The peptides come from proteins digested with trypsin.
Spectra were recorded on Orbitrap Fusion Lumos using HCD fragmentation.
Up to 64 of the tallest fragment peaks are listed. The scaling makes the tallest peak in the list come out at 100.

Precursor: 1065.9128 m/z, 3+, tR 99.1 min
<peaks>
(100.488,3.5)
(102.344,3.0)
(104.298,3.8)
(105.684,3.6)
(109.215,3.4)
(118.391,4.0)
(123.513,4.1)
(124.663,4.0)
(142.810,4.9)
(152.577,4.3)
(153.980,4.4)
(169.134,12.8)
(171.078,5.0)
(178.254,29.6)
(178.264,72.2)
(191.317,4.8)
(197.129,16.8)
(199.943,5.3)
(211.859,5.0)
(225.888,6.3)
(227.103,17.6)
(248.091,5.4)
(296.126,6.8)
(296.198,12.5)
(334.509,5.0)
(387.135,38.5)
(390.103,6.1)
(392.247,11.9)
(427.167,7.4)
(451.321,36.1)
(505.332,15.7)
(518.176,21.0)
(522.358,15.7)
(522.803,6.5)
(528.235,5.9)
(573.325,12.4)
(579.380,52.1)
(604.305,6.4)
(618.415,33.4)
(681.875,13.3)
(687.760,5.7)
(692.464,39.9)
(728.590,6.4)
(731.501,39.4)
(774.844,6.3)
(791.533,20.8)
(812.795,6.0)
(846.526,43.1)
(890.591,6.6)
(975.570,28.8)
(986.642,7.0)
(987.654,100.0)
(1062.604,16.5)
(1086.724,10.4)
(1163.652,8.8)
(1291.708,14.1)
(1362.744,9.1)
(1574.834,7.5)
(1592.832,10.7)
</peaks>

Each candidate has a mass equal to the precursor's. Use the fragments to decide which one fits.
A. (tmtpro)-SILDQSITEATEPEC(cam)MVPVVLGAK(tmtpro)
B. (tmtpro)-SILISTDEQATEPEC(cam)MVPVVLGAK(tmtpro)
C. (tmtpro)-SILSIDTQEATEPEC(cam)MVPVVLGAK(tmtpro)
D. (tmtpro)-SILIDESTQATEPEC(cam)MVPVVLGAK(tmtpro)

D, that is, (tmtpro)-SILIDESTQATEPEC(cam)MVPVVLGAK(tmtpro).

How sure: very strong
Peaks accounted for: 451.321 (y1), 522.358 (y2), 579.380 (y3), 692.464 (y4), 791.533 (y5), 987.654 (y7), 1086.724 (y8), 392.247 (b1), 505.332 (b2), 618.415 (b3), 731.501 (b4), 846.526 (b5), 975.570 (b6), 1062.604 (b7), 1163.652 (b8), 1291.708 (b9), 1362.744 (b10), 1592.832 (b12), 1574.834 (b12-H2O), 169.134 (VP-CO internal), 197.129 (VP internal), 227.103 (EP internal), 296.198 (VPV internal), 387.135 (PEC(cam) internal), 518.176 (PEC(cam)M internal)